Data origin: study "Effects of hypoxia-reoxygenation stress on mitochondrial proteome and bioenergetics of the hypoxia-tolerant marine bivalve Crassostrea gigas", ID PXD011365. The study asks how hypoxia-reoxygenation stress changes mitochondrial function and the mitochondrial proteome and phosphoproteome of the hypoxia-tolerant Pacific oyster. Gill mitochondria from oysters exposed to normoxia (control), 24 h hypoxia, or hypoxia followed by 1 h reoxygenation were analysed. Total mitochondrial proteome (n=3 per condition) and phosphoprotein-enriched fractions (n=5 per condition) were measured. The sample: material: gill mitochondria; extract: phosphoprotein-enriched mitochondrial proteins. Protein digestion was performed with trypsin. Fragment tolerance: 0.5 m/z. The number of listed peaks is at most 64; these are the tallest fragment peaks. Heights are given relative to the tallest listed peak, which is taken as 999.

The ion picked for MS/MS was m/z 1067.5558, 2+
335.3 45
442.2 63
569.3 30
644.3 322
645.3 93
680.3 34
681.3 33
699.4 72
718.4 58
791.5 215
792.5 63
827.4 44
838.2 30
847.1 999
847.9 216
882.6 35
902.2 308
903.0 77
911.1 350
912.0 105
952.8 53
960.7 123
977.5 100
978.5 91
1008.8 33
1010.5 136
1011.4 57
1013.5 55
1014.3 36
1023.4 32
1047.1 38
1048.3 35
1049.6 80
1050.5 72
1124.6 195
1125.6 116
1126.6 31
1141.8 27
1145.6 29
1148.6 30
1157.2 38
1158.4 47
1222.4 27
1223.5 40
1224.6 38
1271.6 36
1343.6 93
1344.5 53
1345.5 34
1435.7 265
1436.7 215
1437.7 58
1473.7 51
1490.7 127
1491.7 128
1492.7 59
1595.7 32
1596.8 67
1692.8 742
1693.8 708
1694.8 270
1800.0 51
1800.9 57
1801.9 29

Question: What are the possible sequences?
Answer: TLVQPC(+57.02)PDVFWFPIVSTK
Est. probability: 99%

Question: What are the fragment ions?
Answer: y3 335.3; b4 442.2; y6 644.3; y6+i 645.3; b6 699.4; y12²⁺ 718.4; y7 791.5; y7+i 792.5; y14²⁺ 847.1; y15²⁺ 911.1; y16²⁺ 960.7; y8 977.5; b9 1010.5; b9+i 1011.4; y9 1124.6; y9+i 1125.6; y10 1223.5; y10+i 1224.6; b11 1343.6; b11+i 1344.5; y12 1435.7; y12+i 1436.7; b12-NH3 1473.7; b12 1490.7; b12+i 1491.7; y13 1595.7; y14 1692.8; y14+i 1693.8; b15 1800.0; b15+i 1800.9

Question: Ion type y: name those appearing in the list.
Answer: y3, y6, y7, y8, y9, y10, y12, y13, y14, y15 and y16.

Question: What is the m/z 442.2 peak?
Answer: The peak at m/z 442.2 is the ion b4, which here means the first 4 residues (TLVQ), charge 1+.

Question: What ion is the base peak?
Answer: Identity of m/z 847.1: y14²⁺ - the last 14 residues (PCPDVFWFPIVSTK), charge 2+.

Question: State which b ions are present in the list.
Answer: b4, b6, b9, b11, b12 and b15.